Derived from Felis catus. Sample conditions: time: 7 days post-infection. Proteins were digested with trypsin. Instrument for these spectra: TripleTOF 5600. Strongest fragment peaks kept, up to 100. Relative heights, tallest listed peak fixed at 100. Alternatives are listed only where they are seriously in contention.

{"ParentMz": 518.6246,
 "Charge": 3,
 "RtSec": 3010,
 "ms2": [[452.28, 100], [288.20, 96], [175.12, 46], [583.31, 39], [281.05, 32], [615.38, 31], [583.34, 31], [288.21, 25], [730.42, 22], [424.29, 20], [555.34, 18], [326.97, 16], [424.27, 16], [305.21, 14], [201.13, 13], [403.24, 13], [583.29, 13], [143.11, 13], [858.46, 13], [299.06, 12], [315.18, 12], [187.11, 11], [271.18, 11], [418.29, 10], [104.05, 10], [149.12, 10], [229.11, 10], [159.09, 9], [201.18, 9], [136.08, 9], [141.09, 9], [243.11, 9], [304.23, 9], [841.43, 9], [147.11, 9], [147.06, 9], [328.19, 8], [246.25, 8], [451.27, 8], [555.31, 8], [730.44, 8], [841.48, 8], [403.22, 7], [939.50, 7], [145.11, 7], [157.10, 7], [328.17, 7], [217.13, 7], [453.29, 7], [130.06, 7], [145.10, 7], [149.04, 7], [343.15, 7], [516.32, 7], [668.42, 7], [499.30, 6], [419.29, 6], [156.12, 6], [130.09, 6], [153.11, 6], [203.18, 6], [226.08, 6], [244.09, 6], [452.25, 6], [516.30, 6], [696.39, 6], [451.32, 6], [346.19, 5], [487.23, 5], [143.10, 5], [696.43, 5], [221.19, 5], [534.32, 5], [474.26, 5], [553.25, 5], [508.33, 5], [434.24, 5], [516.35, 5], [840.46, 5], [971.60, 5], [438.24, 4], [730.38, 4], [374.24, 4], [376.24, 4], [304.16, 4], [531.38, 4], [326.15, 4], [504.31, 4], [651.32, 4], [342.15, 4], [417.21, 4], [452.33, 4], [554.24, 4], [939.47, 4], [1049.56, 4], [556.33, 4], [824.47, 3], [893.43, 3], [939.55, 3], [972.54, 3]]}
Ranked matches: {"(+304.21)-FMLQDVLDLR": 0.90, "(+304.21)-FMLQDVIDLR": 0.05}
PTMs: an iTRAQ 8-plex tag on the N-terminus
Formula: C63[13C]7H116N17[15N]O19S
Calculated mass: 1552.8590 Da
Bond coverage: 7 of 9
Neutral mass: 1552.852 Da
Ions assigned under the best match: 104.05 (imm M), 175.12 (y1), 271.18 (y2-NH3), 288.20 (y2), 305.21 (tag ion), 424.29 (a1), 452.28 (b1), 499.30 (y4-NH3), 583.31 (b2), 615.38 (y5), 668.42 (a3), 730.42 (y6), 824.47 (b4), 840.46 (y7-H2O), 841.43 (y7-NH3), 858.46 (y7), 939.50 (b5)